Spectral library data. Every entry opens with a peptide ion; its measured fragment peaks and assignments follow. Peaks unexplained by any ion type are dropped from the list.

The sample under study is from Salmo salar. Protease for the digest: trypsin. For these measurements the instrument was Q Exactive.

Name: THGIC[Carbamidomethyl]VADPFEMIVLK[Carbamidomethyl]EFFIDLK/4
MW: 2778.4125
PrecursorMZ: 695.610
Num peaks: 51
195.087 14 int(HG)
217.133 73 int(PF-CO)
239.113 42 b2
242.186 11 y2-H2O
245.129 48 int(PF)
260.196 84 y2
277.118 32 int(FE)
285.128 17 b5²⁺
296.134 57 b3
331.143 14 int(GIC[Carbamidomethyl])
344.201 6 int(MIV)
356.160 4 int(PFE-H2O)
360.155 10 int(DPF)
370.179 11 b7²⁺
374.171 80 int(PFE)
381.223 24 a4
408.155 20 int(FEM)
409.217 53 b4
424.185 5 int(EFF)
446.168 10 int(C[Carbamidomethyl]VAD)
473.240 6 int(EMIV)
488.307 12 y4
489.197 17 int(DPFE)
505.210 43 int(PFEM)
523.252 13 int(FFID)
541.257 12 a5
569.249 100 b5
605.350 11 y9²⁺
614.281 4 b11²⁺
618.292 25 int(PFEMI)
635.381 20 y5
650.307 15 b6-H2O
654.881 14 y10²⁺
668.318 75 b6
717.363 19 int(PFEMIV)
721.337 5 b7-H2O
739.348 23 b7
776.939 14 y12²⁺
782.442 27 y6
854.378 77 b8
893.467 6 y22³⁺
911.488 45 y7
914.987 17 y14²⁺
915.493 22 y14²⁺+i
963.531 19 y15²⁺
1096.603 35 y8
1209.691 47 y9
1308.747 40 y10
1421.829 10 y11
1422.832 11 y11+i
1552.870 5 y12
Chance of being right: 90%

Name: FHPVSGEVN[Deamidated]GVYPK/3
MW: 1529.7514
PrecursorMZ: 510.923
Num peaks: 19
226.154 18 y2-H2O
244.165 100 y2
272.124 17 int(VN[Deamidated]G)
284.160 11 int(PVS)
285.134 61 b2
341.183 13 int(PVSG)
407.232 30 y3
470.225 38 int(PVSGE)
481.256 16 b4
506.299 3 y4
563.319 19 y5
625.307 10 b6
678.345 67 y6
726.360 12 a7
736.344 6 b7-H2O
754.353 51 b7
777.415 8 y7
835.416 3 b8-H2O
906.461 2 y8
Chance of being right: 99%